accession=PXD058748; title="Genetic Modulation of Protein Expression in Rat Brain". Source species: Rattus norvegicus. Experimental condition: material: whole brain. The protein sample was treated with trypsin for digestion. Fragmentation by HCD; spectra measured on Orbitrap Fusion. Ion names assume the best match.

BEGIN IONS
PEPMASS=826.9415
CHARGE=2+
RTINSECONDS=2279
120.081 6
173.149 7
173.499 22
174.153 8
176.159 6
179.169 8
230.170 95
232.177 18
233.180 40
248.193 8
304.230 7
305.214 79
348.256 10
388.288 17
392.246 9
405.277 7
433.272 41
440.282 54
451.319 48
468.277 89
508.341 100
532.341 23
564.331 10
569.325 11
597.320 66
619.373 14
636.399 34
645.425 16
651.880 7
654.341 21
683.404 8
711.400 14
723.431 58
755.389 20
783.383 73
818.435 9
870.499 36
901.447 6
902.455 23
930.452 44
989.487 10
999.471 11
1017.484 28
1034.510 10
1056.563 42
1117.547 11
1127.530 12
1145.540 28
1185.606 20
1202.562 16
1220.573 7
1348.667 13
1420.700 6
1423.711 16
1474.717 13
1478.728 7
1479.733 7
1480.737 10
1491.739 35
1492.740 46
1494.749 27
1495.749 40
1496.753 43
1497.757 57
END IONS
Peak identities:
  508.34 y(2)
  468.28 b(1)
  305.21 tag ion
  783.38 b(4)
  597.32 b(2)
  723.43 y(4)
  440.28 a(1)
  451.32 y(1)
  930.45 b(5)
  1056.56 y(7)
  870.50 y(5)
  636.40 y(3)
  1017.48 b(6)
  1145.54 b(7)
  902.46 a(5)
  654.34 b(3)
  1185.61 y(8)
  755.39 a(4)
  1202.56 b(8)
  619.37 y(3)-NH3
  1127.53 b(7)-H2O
  1117.55 a(7)
  999.47 b(6)-H2O
  569.33 a(2)
  989.49 a(6)
  818.44 prec-NH3^2
  120.08 imm F
Candidate: [TMTpro]-YEGEFSQGK[TMTpro]
How sure: secure, 99%
Theoretical neutral mass: 1651.8703 Da | Error: -1.1 ppm | Cleavages seen: 8 of 8 | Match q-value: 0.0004 | Precursor neutral mass: 1651.868 Da